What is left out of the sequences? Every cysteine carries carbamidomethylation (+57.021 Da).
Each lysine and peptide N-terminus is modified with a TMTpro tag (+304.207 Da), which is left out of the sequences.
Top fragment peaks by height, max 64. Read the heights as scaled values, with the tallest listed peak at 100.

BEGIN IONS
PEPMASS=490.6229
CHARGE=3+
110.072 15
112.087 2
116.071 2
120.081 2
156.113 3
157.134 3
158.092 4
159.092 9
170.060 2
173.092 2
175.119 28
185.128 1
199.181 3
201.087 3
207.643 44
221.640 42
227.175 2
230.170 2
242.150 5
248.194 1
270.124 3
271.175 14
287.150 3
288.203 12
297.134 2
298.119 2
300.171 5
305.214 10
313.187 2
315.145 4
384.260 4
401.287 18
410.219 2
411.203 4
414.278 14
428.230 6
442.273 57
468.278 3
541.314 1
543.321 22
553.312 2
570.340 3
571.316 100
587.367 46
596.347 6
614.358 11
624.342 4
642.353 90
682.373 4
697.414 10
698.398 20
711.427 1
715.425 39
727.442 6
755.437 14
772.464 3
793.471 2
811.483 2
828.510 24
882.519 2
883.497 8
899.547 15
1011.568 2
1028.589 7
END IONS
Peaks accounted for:
mz,ion
175.119,y1 +R
288.203,y2 +I
401.287,y3 +L
587.367,y4 +W
715.425,y5 +Q
828.510,y6 +L
899.547,y7 +A
1028.589,y8 +E
442.273,b1 +H
221.640,b1(2+)
571.316,b2 +E
642.353,b3 +A
755.437,b4 +L
883.497,b5 +Q
158.092,y1-NH3
271.175,y2-NH3
384.260,y3-NH3
570.340,y4-NH3
698.398,y5-NH3
811.483,y6-NH3
882.519,y7-NH3
1011.568,y8-NH3
624.342,b3-H2O
414.278,a1
543.321,a2
614.358,a3
727.442,a4
157.134,internal AL-CO
173.092,internal EA-CO
185.128,internal AL
199.181,internal LI-CO
201.087,internal EA
227.175,internal LI
242.150,internal LQ
287.150,internal QW-CO
300.171,internal WL
313.187,internal ALQ
315.145,internal QW
428.230,internal LQW
541.314,internal LQWL
110.072,imm. H
112.087,imm. R-NH3
159.092,imm. W
305.214,whole tag
Suggested sequence: HEALQWLIR
Confidence in the match: very strong, 99%
Formula: C62[13C]7H109N17[15N]2O16
Matched intensity: 87%
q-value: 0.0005
Source protein: Xaa-Pro aminopeptidase 1 (XPNPEP1, A0A9F2WFF1)
Position in protein: 606-614
Organism: Python bivittatus
Precursor neutral mass: 1468.847 Da
Order not shown by the fragments: none

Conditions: Derived from Python bivittatus. Recorded for this sample: material: heart ventricle tissue; mixed: pooled feeding timepoints (TMT multiplex). Digested with trypsin. The mass spectrometer was Q Exactive HF-X. Charge deconvolution was applied to those fragments whose charge was readable.